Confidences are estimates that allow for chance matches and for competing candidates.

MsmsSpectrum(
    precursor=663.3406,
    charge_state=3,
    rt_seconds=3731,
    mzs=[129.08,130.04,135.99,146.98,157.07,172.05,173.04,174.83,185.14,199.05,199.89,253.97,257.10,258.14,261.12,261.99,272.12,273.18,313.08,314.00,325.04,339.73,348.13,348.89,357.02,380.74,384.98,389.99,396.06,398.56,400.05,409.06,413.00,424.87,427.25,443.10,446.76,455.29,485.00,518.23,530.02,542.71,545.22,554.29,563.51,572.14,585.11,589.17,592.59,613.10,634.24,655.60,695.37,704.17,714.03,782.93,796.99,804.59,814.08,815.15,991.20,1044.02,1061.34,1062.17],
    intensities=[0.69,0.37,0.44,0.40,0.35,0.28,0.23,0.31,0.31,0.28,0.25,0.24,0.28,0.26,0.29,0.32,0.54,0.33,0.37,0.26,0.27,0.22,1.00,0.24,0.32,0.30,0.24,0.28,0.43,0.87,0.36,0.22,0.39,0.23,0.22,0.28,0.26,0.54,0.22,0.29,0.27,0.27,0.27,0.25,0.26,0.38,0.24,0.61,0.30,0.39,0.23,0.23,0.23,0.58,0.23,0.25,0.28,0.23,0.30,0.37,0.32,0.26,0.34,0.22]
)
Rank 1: QAAAAATQTIAASQN(+0.98)AAVSNK, 95%
Elemental formula: C81H138N26O32
Calculated mass: 1986.9970 Da
Share of listed intensity explained: 29%
Cleavages seen: 9 of 20
Protein match: Talin-2 (TLN2, Q9Y4G6)
Residues: 926-946
Order not shown by the fragments: Q1-A5, A6-T7, Q8-I10, A11-Q14, A17-V18
Interpreted peaks: 146.98 (y(1)), 261.12 (y(2)), 348.13 (y(3)), 518.23 (y(5)), 589.17 (y(6)), 704.17 (y(7)), 1061.34 (y(11)), 413.00 (b(5)), 585.11 (b(7)), 253.97 (b(3)-NH3), 325.04 (b(4)-NH3), 396.06 (b(5)-NH3), 455.29 (b(10)-H2O^2), 172.05 (a(2)), 1062.17 (y(11) 13C)

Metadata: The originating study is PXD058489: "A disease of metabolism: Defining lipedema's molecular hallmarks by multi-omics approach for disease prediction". The sample under study is from Homo sapiens. Recorded for this sample: run type: fraction series; material: subcutaneous adipose tissue; fraction: gel slice 1. Proteolytic enzyme: trypsin. Spectrometer: Orbitrap Fusion Lumos. Fragments were measured at unit resolution, so match them within 0.5 m/z.